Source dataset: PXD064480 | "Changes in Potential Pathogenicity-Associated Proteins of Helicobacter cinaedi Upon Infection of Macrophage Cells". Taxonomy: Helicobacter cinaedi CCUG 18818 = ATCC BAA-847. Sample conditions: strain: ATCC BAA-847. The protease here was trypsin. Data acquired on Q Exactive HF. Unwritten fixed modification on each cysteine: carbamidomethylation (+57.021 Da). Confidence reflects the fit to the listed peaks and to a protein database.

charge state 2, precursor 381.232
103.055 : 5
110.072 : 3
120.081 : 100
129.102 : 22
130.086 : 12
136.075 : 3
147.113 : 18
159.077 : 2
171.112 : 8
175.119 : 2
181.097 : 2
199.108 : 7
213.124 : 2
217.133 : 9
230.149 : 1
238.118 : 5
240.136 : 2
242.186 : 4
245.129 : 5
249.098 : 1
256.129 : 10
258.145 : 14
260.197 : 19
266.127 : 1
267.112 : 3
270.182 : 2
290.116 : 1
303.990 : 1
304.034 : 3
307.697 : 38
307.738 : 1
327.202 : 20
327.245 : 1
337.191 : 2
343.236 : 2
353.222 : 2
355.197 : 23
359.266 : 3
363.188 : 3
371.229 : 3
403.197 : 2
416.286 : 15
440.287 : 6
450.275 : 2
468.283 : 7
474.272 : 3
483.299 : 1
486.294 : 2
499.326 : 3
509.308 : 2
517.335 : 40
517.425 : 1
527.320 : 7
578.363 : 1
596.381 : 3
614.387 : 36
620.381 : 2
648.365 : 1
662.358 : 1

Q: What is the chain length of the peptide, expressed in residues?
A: The peptide is 7 residues long.

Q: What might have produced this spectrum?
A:
* FPTGVLK [almost certain, 99%]

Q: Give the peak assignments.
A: F immonium = 120.08, y1-H2O = 129.10, y1-NH3 = 130.09, y1 = 147.11, internal TG = 159.08, internal PT-CO = 171.11, internal PT-H2O = 181.10, internal PT = 199.11, a2 = 217.13, internal PTG-H2O = 238.12, internal TGV-H2O = 240.14, y2-H2O = 242.19, b2 = 245.13, internal PTG = 256.13, internal TGV = 258.15, y2 = 260.20, internal GVL = 270.18, y6(2+) = 307.70, internal PTGV = 355.20, y3 = 359.27, internal TGVL = 371.23, b4 = 403.20, y4 = 416.29, internal PTGVL = 468.28, y5-H2O = 499.33, y5 = 517.34, y6-H2O = 596.38, y6 = 614.39